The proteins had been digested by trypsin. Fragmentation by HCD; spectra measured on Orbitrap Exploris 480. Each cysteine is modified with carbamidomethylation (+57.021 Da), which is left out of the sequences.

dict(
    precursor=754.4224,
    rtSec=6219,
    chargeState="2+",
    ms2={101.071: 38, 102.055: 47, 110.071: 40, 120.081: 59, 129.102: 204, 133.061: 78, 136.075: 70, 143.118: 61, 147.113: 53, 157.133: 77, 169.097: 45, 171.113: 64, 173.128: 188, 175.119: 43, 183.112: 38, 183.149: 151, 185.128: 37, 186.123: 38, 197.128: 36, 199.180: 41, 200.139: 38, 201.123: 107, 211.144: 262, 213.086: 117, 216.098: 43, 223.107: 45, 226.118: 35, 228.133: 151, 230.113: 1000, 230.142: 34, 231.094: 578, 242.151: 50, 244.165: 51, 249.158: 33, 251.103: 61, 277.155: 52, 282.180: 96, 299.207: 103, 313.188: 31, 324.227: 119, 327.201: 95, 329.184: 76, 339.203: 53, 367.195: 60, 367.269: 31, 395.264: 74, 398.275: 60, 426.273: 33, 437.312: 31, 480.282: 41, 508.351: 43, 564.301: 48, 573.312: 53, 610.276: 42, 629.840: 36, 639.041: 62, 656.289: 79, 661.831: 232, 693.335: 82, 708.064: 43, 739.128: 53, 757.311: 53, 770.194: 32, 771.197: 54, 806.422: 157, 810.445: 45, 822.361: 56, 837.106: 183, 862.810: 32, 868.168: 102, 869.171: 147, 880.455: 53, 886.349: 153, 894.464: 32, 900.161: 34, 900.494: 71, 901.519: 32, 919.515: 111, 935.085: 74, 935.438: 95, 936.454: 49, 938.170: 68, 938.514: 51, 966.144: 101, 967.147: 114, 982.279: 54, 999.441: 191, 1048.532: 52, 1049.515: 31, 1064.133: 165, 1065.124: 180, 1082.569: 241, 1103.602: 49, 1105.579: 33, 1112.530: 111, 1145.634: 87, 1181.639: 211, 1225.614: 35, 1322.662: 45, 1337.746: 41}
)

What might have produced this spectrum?
* GLGVVYLLESTATGK | confident

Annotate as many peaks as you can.
147.113 is y(1) | 564.301 is y(6) | 693.335 is y(7) | 806.422 is y(8) | 919.515 is y(9) | 1082.569 is y(10) | 1181.639 is y(11) | 1337.746 is y(13) | 171.113 is b(2) | 228.133 is b(3) | 327.201 is b(4) | 426.273 is b(5) | 129.102 is y(1)-H2O | 186.123 is y(2)-H2O | 143.118 is a(2) | 200.139 is a(3) | 299.207 is a(4) | 398.275 is a(5) | 102.055 is imm. E | 136.075 is imm. Y